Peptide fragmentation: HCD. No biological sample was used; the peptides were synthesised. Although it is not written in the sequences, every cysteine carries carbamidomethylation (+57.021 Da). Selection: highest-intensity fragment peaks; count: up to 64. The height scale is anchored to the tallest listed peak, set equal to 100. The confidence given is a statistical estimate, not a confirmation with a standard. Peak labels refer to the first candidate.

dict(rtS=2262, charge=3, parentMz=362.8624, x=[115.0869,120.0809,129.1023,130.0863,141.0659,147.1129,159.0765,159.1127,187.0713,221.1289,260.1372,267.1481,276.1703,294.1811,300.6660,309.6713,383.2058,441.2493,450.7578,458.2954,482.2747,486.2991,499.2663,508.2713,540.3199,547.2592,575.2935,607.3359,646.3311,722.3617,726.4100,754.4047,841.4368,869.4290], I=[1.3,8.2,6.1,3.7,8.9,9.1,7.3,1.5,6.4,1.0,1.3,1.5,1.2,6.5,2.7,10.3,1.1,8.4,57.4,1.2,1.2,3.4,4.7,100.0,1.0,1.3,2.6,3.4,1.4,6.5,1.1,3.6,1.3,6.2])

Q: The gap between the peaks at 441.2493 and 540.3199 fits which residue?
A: The difference is 99.0706, which corresponds to valine (V), residue mass 99.0684.

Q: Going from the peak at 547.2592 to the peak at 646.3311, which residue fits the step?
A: Gap of 99.0719 observed, consistent with residue mass 99.0684 for valine (V).

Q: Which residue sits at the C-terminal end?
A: Lysine, i.e. K.

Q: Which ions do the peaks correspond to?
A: 508.2713 (y8++) | 450.7578 (y7++) | 147.1129 (y1) | 441.2493 (y3) | 120.0809 (imm F) | 159.0765 (a2) | 294.1811 (y2) | 187.0713 (b2) | 129.1023 (y1-H2O) | 499.2663 (y8-H2O++) | 130.0863 (y1-NH3) | 646.3311 (b6) | 547.2592 (b5) | 276.1703 (y2-H2O) | 540.3199 (y4) | 221.1289 (y3++)

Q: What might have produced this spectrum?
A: ADGRFVFFK
Certainty: firm

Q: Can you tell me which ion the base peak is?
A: mz=508.2713; ion=y8++; description=the last 8 residues (DGRFVFFK), charge 2+